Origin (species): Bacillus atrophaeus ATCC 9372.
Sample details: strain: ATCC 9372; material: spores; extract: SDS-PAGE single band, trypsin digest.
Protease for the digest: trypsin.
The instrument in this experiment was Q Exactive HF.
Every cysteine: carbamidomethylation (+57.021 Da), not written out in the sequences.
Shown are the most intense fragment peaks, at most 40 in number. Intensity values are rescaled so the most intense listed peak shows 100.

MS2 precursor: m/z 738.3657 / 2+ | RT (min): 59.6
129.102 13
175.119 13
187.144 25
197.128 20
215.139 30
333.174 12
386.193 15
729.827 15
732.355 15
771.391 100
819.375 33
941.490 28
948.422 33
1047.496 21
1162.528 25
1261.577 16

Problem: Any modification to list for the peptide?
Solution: No reportable modification.

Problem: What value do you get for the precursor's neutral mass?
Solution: Subtract 1.00728 from the m/z and multiply the result by 2: 1474.717 Da.

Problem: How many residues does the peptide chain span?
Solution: It contains 14 residues.

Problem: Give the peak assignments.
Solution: 129.10 = y1-H2O | 187.14 = a2 | 197.13 = b2-H2O | 215.14 = b2 | 333.17 = y3 | 732.36 = y7 | 819.38 = y8 | 948.42 = y9 | 1047.50 = y10 | 1162.53 = y11 | 1261.58 = y12

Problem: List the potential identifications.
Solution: ITVDVESGNEVGEK [very strong, 99%]